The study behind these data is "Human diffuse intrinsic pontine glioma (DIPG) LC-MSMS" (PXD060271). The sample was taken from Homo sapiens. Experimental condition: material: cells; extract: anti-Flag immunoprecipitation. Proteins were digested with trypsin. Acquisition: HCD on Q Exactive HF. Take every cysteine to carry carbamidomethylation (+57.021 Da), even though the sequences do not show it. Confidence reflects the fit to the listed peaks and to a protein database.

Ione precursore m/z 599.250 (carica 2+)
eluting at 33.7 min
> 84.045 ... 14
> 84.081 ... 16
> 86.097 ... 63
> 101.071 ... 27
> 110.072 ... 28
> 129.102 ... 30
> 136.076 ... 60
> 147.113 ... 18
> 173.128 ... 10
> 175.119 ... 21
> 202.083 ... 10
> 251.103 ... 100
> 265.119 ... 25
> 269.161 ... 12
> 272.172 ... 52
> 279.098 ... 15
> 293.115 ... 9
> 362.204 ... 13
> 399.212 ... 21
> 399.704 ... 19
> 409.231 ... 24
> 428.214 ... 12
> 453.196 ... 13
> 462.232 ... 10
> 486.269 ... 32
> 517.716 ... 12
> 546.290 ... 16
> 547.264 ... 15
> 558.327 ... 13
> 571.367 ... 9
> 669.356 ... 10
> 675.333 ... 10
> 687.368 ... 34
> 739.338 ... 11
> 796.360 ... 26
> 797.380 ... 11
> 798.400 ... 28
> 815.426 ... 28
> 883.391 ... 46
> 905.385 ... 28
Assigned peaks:
ion	m/z
y1	175.119
y2	272.172
y3	409.231
y4	546.290
y5	675.333
y7	905.385
y7++	453.196
y8++	517.716
b2	293.115
a2	265.119
immonium E-H2O	84.045
immonium H	110.072
immonium Y	136.076
Proposed peptide: YEDDEHHPR (confidence 0.99)
Formula: C50H68N16O19
Theoretical neutral mass: 1196.4847 Da
Bond coverage: 7 of 8
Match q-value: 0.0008
Organism: Homo sapiens
Observed mass: 1196.485 Da
Termini: one end was not made by the enzyme